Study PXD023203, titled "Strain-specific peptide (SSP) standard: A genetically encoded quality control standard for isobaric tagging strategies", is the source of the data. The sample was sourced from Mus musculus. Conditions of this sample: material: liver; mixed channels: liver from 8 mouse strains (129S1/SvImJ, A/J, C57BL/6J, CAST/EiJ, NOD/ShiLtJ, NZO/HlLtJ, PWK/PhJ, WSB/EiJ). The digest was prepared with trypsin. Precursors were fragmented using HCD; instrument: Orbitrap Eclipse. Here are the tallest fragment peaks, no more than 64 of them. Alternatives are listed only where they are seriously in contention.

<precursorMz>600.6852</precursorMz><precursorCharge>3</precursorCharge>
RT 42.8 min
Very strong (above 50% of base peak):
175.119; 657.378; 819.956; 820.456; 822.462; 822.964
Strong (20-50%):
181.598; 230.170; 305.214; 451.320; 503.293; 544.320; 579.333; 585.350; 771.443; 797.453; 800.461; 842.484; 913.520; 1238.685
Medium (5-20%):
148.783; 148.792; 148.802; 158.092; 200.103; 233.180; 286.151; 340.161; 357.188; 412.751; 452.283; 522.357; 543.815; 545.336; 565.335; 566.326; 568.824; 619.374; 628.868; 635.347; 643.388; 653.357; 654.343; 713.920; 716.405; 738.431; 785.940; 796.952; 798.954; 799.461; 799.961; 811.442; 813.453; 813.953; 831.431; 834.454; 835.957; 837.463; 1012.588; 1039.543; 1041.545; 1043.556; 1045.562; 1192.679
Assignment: [+304.2071]-TRPT[+27.9949]VAAGAVGLAQR
Probability correct: 0.85
Formula: C71[13C]7H135N23[15N]2O23
Explained intensity: 34%
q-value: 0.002
Measured neutral mass: 1799.034 Da
Stretches of unproven order: T1-R2, P3-T4, A13-Q14
Annotated peaks:
y1-NH3+	158.092
y1+	175.119
internal-AAG	200.103
y2-NH3+	286.151
tag ion	305.214
y3-NH3+	357.188
b8++	543.815
y5+	544.320
b2-NH3+	545.336
b9++	579.333
b10++	628.868
y6+	643.388
b11++	657.378
b12++	713.920
y8+	771.443
y9+	842.484
y10+	913.520
y11+	1012.588
y13+	1238.685